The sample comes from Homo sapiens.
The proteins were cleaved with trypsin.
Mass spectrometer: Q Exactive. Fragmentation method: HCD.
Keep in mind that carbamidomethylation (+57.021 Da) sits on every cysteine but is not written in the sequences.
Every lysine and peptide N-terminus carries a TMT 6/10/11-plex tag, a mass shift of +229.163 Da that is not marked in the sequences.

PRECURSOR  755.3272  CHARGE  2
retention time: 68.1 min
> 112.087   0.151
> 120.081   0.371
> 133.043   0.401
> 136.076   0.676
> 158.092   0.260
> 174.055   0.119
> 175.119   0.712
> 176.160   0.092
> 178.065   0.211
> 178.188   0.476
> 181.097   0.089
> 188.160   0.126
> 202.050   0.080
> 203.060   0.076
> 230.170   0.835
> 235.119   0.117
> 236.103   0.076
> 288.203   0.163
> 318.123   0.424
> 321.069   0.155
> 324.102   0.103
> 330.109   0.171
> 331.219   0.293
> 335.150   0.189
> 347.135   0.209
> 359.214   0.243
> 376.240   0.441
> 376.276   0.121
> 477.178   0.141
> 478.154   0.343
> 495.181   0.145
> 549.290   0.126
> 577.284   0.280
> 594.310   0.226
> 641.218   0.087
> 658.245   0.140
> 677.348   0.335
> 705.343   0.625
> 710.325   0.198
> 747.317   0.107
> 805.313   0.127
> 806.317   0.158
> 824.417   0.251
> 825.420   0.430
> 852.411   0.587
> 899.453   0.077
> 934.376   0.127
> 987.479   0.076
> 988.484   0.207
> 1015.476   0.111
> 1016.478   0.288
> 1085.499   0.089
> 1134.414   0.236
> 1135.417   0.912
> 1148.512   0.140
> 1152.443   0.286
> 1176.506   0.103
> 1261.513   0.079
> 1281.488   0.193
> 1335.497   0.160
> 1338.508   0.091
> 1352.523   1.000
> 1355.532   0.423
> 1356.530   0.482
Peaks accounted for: 175.119 = y(1) +R, 335.150 = y(2) +C, 495.181 = y(3) +C, 658.245 = y(4) +Y, 805.313 = y(5) +F, 359.214 = b(1) +E, 577.284 = b(2) +W[+31.9898], 705.343 = b(3) +Q, 852.411 = b(4) +F, 1015.476 = b(5) +Y, 158.092 = y(1)-17, 318.123 = y(2)-17, 478.154 = y(3)-17, 641.218 = y(4)-17, 1134.414 = y(7)-17, 331.219 = a(1), 549.290 = a(2), 677.348 = a(3), 824.417 = a(4), 987.479 = a(5), 112.087 = imm. R-17, 120.081 = imm. F, 133.043 = imm. C(cam), 136.076 = imm. Y, 230.170 = intact tag
Interpretation: EW[+31.9898]QFYCCR - 90%
Modified residues: dioxidation on W2; Formula: C63[13C]4H93N16[15N]O19S2; Theoretical neutral mass: 1508.6380 Da; Share of listed intensity explained: 48%; Backbone bonds with an ion: 7 of 7; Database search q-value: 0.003; Order not shown by the fragments: none